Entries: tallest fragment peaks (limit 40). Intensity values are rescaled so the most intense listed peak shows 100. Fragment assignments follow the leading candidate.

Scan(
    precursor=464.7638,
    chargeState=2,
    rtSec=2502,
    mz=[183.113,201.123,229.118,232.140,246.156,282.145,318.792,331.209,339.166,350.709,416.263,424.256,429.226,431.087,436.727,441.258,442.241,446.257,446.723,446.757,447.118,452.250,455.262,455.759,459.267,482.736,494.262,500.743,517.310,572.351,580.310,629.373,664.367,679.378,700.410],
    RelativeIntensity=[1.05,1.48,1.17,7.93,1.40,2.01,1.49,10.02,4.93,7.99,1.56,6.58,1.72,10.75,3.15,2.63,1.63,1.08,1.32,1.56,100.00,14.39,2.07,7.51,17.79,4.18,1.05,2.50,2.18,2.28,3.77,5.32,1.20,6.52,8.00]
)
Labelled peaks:
a2 201.123
b2 229.118
y2 232.140
b3-H2O 282.145
y3 331.209
b4-H2O 339.166
y7(2+) 350.709
y4-H2O 441.258
y4-NH3 442.241
b5-H2O 452.250
prec-H2O(2+) 455.759
y4 459.267
y5 572.351
b6-H2O 580.310
y6 629.373
b7-H2O 679.378
y7 700.410
ID: EVAGLQVGR (firm, 99%)
PTMs: none | Theoretical neutral mass: 927.5138 Da | Error: -0.8 ppm | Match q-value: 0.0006 | Taxon: Homo sapiens | Neutral mass: 927.513 Da

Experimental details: This sample is of Homo sapiens origin. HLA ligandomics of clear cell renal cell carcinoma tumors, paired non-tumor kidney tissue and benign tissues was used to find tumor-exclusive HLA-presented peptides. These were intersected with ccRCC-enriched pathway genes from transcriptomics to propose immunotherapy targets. The sample: material: tumor tissue; clinical group: clear cell renal cell carcinoma; extract: HLA class I peptides (W6/32 immunoprecipitation). These peptides were analyzed without prior protease digestion. The peptide ions were fragmented by CID; the mass spectrometer was LTQ Orbitrap.